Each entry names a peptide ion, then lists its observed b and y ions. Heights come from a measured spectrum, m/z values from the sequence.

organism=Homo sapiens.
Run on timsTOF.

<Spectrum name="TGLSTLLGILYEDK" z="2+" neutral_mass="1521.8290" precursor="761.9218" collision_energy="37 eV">
<ms2>
<Peak mass_to_charge="837.435" rel_int="100" ion="y7"/>
<Peak mass_to_charge="667.330" rel_int="78" ion="y5"/>
<Peak mass_to_charge="950.519" rel_int="68" ion="y8"/>
<Peak mass_to_charge="743.430" rel_int="58" ion="b8"/>
<Peak mass_to_charge="554.246" rel_int="55" ion="y4"/>
<Peak mass_to_charge="272.160" rel_int="46" ion="b3"/>
<Peak mass_to_charge="391.182" rel_int="39" ion="y3"/>
<Peak mass_to_charge="1063.603" rel_int="39" ion="y9"/>
<Peak mass_to_charge="1251.683" rel_int="35" ion="y11"/>
<Peak mass_to_charge="460.240" rel_int="32" ion="b5"/>
<Peak mass_to_charge="686.408" rel_int="28" ion="b7"/>
<Peak mass_to_charge="969.598" rel_int="26" ion="b10"/>
<Peak mass_to_charge="573.324" rel_int="26" ion="b6"/>
<Peak mass_to_charge="1164.651" rel_int="25" ion="y10"/>
<Peak mass_to_charge="359.193" rel_int="24" ion="b4"/>
<Peak mass_to_charge="780.414" rel_int="20" ion="y6"/>
<Peak mass_to_charge="1364.767" rel_int="19" ion="y12"/>
<Peak mass_to_charge="1261.704" rel_int="19" ion="b12"/>
<Peak mass_to_charge="856.514" rel_int="8" ion="b9"/>
</ms2>
</Spectrum>

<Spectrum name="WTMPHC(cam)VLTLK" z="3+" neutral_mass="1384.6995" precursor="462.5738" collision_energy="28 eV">
<ms2>
<Peak mass_to_charge="435.747" rel_int="100" ion="y7^2"/>
<Peak mass_to_charge="474.329" rel_int="94" ion="y4"/>
<Peak mass_to_charge="484.273" rel_int="82" ion="y8^2"/>
<Peak mass_to_charge="733.428" rel_int="82" ion="y6"/>
<Peak mass_to_charge="361.245" rel_int="62" ion="y3"/>
<Peak mass_to_charge="870.487" rel_int="51" ion="y7"/>
<Peak mass_to_charge="600.317" rel_int="50" ion="y10^2"/>
<Peak mass_to_charge="967.539" rel_int="46" ion="y8"/>
<Peak mass_to_charge="419.175" rel_int="42" ion="b3"/>
</ms2>
</Spectrum>

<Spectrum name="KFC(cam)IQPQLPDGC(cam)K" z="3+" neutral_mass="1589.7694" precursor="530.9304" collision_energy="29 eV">
<ms2>
<Peak mass_to_charge="576.245" rel_int="100" ion="y5"/>
<Peak mass_to_charge="902.455" rel_int="63" ion="b7"/>
<Peak mass_to_charge="479.192" rel_int="58" ion="y4"/>
<Peak mass_to_charge="364.165" rel_int="57" ion="y3"/>
<Peak mass_to_charge="457.724" rel_int="47" ion="y8^2"/>
<Peak mass_to_charge="549.285" rel_int="46" ion="b4"/>
<Peak mass_to_charge="689.329" rel_int="33" ion="y6"/>
<Peak mass_to_charge="677.344" rel_int="29" ion="b5"/>
<Peak mass_to_charge="774.397" rel_int="25" ion="b6"/>
<Peak mass_to_charge="817.387" rel_int="25" ion="y7"/>
<Peak mass_to_charge="436.201" rel_int="25" ion="b3"/>
<Peak mass_to_charge="1015.539" rel_int="21" ion="b8"/>
<Peak mass_to_charge="508.273" rel_int="20" ion="b8^2"/>
<Peak mass_to_charge="288.626" rel_int="19" ion="y5^2"/>
<Peak mass_to_charge="914.440" rel_int="16" ion="y8"/>
<Peak mass_to_charge="307.143" rel_int="12" ion="y2"/>
</ms2>
</Spectrum>

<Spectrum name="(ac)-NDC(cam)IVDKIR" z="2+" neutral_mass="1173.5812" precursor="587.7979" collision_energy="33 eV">
<ms2>
<Peak mass_to_charge="531.325" rel_int="100" ion="y4"/>
<Peak mass_to_charge="644.271" rel_int="43" ion="b5"/>
<Peak mass_to_charge="545.202" rel_int="38" ion="b4"/>
<Peak mass_to_charge="887.393" rel_int="29" ion="b7"/>
<Peak mass_to_charge="630.393" rel_int="26" ion="y5"/>
<Peak mass_to_charge="743.477" rel_int="24" ion="y6"/>
<Peak mass_to_charge="1000.477" rel_int="15" ion="b8"/>
</ms2>
</Spectrum>

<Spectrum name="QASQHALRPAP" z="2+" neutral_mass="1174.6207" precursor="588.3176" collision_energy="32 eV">
<ms2>
<Peak mass_to_charge="761.442" rel_int="100" ion="y7"/>
<Peak mass_to_charge="624.383" rel_int="62" ion="y6"/>
<Peak mass_to_charge="553.346" rel_int="52" ion="y5"/>
<Peak mass_to_charge="976.532" rel_int="49" ion="y9"/>
<Peak mass_to_charge="287.135" rel_int="43" ion="b3"/>
<Peak mass_to_charge="889.500" rel_int="42" ion="y8"/>
<Peak mass_to_charge="892.475" rel_int="33" ion="b8"/>
<Peak mass_to_charge="1047.569" rel_int="28" ion="y10"/>
<Peak mass_to_charge="552.253" rel_int="27" ion="b5"/>
<Peak mass_to_charge="440.262" rel_int="23" ion="y4"/>
<Peak mass_to_charge="415.194" rel_int="22" ion="b4"/>
<Peak mass_to_charge="623.290" rel_int="17" ion="b6"/>
<Peak mass_to_charge="284.160" rel_int="15" ion="y3"/>
<Peak mass_to_charge="736.374" rel_int="14" ion="b7"/>
<Peak mass_to_charge="1060.565" rel_int="11" ion="b10"/>
</ms2>
</Spectrum>

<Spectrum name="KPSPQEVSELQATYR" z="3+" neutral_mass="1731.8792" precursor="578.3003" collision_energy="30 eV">
<ms2>
<Peak mass_to_charge="667.341" rel_int="100" ion="b6"/>
<Peak mass_to_charge="638.326" rel_int="73" ion="y5"/>
<Peak mass_to_charge="439.230" rel_int="65" ion="y3"/>
<Peak mass_to_charge="766.409" rel_int="55" ion="b7"/>
<Peak mass_to_charge="319.666" rel_int="53" ion="y5^2"/>
<Peak mass_to_charge="338.182" rel_int="51" ion="y2"/>
<Peak mass_to_charge="967.484" rel_int="51" ion="y8"/>
<Peak mass_to_charge="491.746" rel_int="48" ion="b9^2"/>
<Peak mass_to_charge="538.298" rel_int="42" ion="b5"/>
<Peak mass_to_charge="853.441" rel_int="40" ion="b8"/>
<Peak mass_to_charge="779.891" rel_int="37" ion="b14^2"/>
<Peak mass_to_charge="751.410" rel_int="36" ion="y6"/>
<Peak mass_to_charge="982.484" rel_int="26" ion="b9"/>
<Peak mass_to_charge="1095.568" rel_int="22" ion="b10"/>
<Peak mass_to_charge="598.301" rel_int="22" ion="y10^2"/>
<Peak mass_to_charge="880.452" rel_int="16" ion="y7"/>
<Peak mass_to_charge="510.267" rel_int="13" ion="y4"/>
</ms2>
</Spectrum>

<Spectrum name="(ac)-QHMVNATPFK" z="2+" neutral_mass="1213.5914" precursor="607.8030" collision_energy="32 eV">
<ms2>
<Peak mass_to_charge="776.430" rel_int="100" ion="y7"/>
<Peak mass_to_charge="308.135" rel_int="77" ion="b2"/>
<Peak mass_to_charge="538.244" rel_int="67" ion="b4"/>
<Peak mass_to_charge="439.176" rel_int="62" ion="b3"/>
<Peak mass_to_charge="824.372" rel_int="54" ion="b7"/>
<Peak mass_to_charge="723.324" rel_int="46" ion="b6"/>
<Peak mass_to_charge="677.362" rel_int="41" ion="y6"/>
<Peak mass_to_charge="1068.493" rel_int="22" ion="b9"/>
<Peak mass_to_charge="907.471" rel_int="19" ion="y8"/>
</ms2>
</Spectrum>

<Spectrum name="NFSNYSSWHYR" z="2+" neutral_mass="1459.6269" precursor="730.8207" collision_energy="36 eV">
<ms2>
<Peak mass_to_charge="835.385" rel_int="100" ion="y6"/>
<Peak mass_to_charge="475.241" rel_int="82" ion="y3"/>
<Peak mass_to_charge="998.448" rel_int="71" ion="y7"/>
<Peak mass_to_charge="1112.491" rel_int="69" ion="y8"/>
<Peak mass_to_charge="338.182" rel_int="66" ion="y2"/>
<Peak mass_to_charge="661.320" rel_int="59" ion="y4"/>
<Peak mass_to_charge="748.353" rel_int="58" ion="y5"/>
<Peak mass_to_charge="262.119" rel_int="46" ion="b2"/>
<Peak mass_to_charge="1199.523" rel_int="42" ion="y9"/>
<Peak mass_to_charge="349.151" rel_int="38" ion="b3"/>
<Peak mass_to_charge="713.289" rel_int="36" ion="b6"/>
<Peak mass_to_charge="1123.459" rel_int="33" ion="b9"/>
<Peak mass_to_charge="986.400" rel_int="32" ion="b8"/>
<Peak mass_to_charge="626.257" rel_int="28" ion="b5"/>
<Peak mass_to_charge="463.194" rel_int="28" ion="b4"/>
<Peak mass_to_charge="1286.522" rel_int="25" ion="b10"/>
<Peak mass_to_charge="800.321" rel_int="18" ion="b7"/>
</ms2>
</Spectrum>

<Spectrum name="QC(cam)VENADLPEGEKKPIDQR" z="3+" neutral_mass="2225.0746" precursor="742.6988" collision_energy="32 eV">
<ms2>
<Peak mass_to_charge="855.444" rel_int="100" ion="y15^2"/>
<Peak mass_to_charge="762.904" rel_int="94" ion="y13^2"/>
<Peak mass_to_charge="289.096" rel_int="80" ion="b2"/>
<Peak mass_to_charge="442.769" rel_int="59" ion="y7^2"/>
<Peak mass_to_charge="919.966" rel_int="57" ion="y16^2"/>
<Peak mass_to_charge="962.459" rel_int="56" ion="b17^2"/>
<Peak mass_to_charge="303.178" rel_int="54" ion="y2"/>
<Peak mass_to_charge="705.391" rel_int="48" ion="y12^2"/>
<Peak mass_to_charge="535.801" rel_int="46" ion="y9^2"/>
<Peak mass_to_charge="756.436" rel_int="42" ion="y6"/>
<Peak mass_to_charge="517.208" rel_int="40" ion="b4"/>
<Peak mass_to_charge="628.341" rel_int="38" ion="y5"/>
<Peak mass_to_charge="631.250" rel_int="36" ion="b5"/>
<Peak mass_to_charge="1049.515" rel_int="35" ion="y18^2"/>
<Peak mass_to_charge="388.165" rel_int="31" ion="b3"/>
<Peak mass_to_charge="648.849" rel_int="29" ion="y11^2"/>
<Peak mass_to_charge="884.531" rel_int="26" ion="y7"/>
<Peak mass_to_charge="969.500" rel_int="26" ion="y17^2"/>
<Peak mass_to_charge="799.878" rel_int="25" ion="b14^2"/>
<Peak mass_to_charge="817.315" rel_int="24" ion="b7"/>
<Peak mass_to_charge="600.323" rel_int="21" ion="y10^2"/>
<Peak mass_to_charge="798.423" rel_int="20" ion="y14^2"/>
<Peak mass_to_charge="702.288" rel_int="19" ion="b6"/>
</ms2>
</Spectrum>